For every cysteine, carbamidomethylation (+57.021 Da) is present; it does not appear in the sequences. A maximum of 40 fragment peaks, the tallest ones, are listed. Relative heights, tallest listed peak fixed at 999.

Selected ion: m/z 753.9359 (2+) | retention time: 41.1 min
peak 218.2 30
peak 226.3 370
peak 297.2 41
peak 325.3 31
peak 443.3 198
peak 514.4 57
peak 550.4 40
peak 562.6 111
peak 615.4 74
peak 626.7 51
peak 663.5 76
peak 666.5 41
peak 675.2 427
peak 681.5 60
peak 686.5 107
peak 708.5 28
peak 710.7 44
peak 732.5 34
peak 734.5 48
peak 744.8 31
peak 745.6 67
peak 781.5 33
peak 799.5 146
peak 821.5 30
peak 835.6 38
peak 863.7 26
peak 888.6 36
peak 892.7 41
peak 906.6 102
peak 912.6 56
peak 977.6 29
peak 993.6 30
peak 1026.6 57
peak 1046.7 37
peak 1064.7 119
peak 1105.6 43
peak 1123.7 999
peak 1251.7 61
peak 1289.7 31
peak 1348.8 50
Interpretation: SAPKPNILATAPQAK
Chance of being right: 99%
Close rivals: none
Theoretical neutral mass: 1505.8566 Da | Explained intensity: 73% | Cleavages seen: 12 of 14 | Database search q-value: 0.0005 | Source protein: Cytochrome b-c1 complex subunit 2, mitochondrial (UQCRC2, A0A6J0U360) | Location: 20-34 | Taxon: Pogona vitticeps | Observed mass: 1505.857 Da
Peak labels:
* 218.2 = y(2)
* 443.3 = y(4)
* 514.4 = y(5)
* 615.4 = y(6)
* 686.5 = y(7)
* 799.5 = y(8)
* 912.6 = y(9)
* 1026.6 = y(10)
* 1123.7 = y(11)
* 562.6 = y(11)(2+)
* 1251.7 = y(12)
* 626.7 = y(12)(2+)
* 1348.8 = y(13)
* 675.2 = y(13)(2+)
* 710.7 = y(14)(2+)
* 708.5 = b(7)
* 821.5 = b(8)
* 892.7 = b(9)
* 993.6 = b(10)
* 1064.7 = b(11)
* 1289.7 = b(13)
* 781.5 = y(8)-18
* 1105.6 = y(11)-18
* 1046.7 = b(11)-18

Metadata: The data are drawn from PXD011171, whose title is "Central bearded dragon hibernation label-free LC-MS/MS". The sample comes from Pogona vitticeps. Digest: trypsin. The spectra were recorded on Orbitrap Fusion Lumos. Fragment tolerance: 0.5 m/z.